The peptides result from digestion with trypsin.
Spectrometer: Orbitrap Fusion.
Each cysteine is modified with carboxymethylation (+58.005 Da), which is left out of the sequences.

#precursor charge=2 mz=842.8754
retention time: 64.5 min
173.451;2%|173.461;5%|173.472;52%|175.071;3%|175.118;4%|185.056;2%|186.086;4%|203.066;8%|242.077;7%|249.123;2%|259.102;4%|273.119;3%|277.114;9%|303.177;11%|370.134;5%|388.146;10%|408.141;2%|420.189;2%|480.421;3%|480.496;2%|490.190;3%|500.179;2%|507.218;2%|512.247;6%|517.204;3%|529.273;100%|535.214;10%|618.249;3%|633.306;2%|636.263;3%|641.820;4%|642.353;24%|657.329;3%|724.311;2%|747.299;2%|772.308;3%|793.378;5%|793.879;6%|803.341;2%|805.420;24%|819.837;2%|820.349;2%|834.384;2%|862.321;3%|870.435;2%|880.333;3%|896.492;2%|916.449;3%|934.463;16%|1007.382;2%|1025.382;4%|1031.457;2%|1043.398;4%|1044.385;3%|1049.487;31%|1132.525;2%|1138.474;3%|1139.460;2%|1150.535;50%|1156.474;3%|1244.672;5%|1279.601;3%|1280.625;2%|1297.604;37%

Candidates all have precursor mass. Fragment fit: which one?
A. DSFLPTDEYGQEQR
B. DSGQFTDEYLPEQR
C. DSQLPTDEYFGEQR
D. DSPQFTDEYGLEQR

The answer is B. Totals of matched b and y ions: 3 for A, 16 for B, 3 for C and 3 for D.

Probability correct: 99%
Assignments:
175.118: y1
303.177: y2
529.273: y4
642.353: y5
805.420: y6
934.463: y7
1049.487: y8
1150.535: y9
1297.604: y10
203.066: b2
388.146: b4
535.214: b5
636.263: b6
880.333: b8
1043.398: b9
1156.474: b10
512.247: y4-17
916.449: y7-18
1132.525: y9-18
1279.601: y10-18
185.056: b2-18
242.077: b3-18
370.134: b4-18
517.204: b5-18
618.249: b6-18
862.321: b8-18
1025.382: b9-18
1138.474: b10-18
1139.460: b10-17
175.071: a2
507.218: a5
186.086: int GQ
249.123: int FT
273.119: int SGQ
408.141: int DEY
420.189: int SGQF